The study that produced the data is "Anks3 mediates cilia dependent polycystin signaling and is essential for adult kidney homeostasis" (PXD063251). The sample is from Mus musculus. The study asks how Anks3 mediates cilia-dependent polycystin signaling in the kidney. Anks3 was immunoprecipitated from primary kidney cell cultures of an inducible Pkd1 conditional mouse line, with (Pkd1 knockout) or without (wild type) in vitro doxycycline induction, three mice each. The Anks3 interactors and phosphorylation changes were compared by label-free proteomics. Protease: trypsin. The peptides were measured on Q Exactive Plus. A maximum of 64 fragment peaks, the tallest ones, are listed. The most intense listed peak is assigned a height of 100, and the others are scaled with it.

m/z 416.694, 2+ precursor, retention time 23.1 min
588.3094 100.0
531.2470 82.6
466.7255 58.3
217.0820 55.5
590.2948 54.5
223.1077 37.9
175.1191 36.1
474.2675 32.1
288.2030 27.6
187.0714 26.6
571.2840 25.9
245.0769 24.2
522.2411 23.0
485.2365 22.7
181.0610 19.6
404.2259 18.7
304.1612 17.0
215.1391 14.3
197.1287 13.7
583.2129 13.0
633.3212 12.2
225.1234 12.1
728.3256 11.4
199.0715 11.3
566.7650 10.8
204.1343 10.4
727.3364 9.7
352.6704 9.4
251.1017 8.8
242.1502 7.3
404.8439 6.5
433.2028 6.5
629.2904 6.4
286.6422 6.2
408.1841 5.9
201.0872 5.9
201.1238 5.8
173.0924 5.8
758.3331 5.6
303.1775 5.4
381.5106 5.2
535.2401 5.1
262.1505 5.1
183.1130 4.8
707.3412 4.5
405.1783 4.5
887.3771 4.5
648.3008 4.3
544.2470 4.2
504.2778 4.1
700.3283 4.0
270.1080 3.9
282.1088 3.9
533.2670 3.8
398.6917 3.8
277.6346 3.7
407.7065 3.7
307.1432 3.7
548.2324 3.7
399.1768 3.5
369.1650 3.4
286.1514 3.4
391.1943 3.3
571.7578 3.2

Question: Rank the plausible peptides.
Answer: {"DENGELR": "95%"}

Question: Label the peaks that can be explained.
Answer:
| m/z | ion |
|---|---|
| 175.1191 | y1 |
| 217.0820 | a2 |
| 245.0769 | b2 |
| 288.2030 | y2 |
| 408.1841 | precursor-NH3++ |
| 474.2675 | y4 |
| 571.2840 | y5-NH3 |
| 588.3094 | y5 |
| 700.3283 | y6-NH3 |

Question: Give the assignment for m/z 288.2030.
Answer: The ion y2 gives the peak at m/z 288.2030; it corresponds to the last 2 residues (LR), charge 1+.

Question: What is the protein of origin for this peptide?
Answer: Protein phosphatase 1G (Ppm1g, Q61074), residues 461 to 467.